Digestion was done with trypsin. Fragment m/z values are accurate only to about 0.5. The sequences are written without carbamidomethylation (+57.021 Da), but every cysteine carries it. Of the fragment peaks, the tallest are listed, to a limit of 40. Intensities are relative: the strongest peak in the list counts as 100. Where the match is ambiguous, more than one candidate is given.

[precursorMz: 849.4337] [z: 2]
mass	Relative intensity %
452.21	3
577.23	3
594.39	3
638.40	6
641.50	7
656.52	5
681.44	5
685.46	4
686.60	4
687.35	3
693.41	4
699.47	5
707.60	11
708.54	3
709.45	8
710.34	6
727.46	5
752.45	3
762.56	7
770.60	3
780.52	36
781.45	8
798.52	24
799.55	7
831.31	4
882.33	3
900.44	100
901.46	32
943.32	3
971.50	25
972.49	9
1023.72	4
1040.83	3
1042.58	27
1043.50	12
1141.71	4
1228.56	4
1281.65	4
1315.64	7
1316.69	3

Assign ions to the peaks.
y5: 577.23
y8 +PPE: 900.44
y9 +A: 971.50
y10 +A: 1042.58
y11 +V: 1141.71
y12 +S: 1228.56
y13 +S: 1315.64
y14(2+) +V: 707.60
b7: 656.52
b8 +A: 727.46
b9 +A: 798.52
b7-H2O: 638.40
b8-H2O: 709.45
b9-H2O: 780.52
a9: 770.60
b9-H2O 13C: 781.45
b9 13C: 799.55
y8 13C: 901.46
y9 13C: 972.49
y10 13C: 1043.50
y13 13C: 1316.69

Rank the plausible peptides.
LGLVSSVAAPPEGEDEK
Estimated probability: 0.99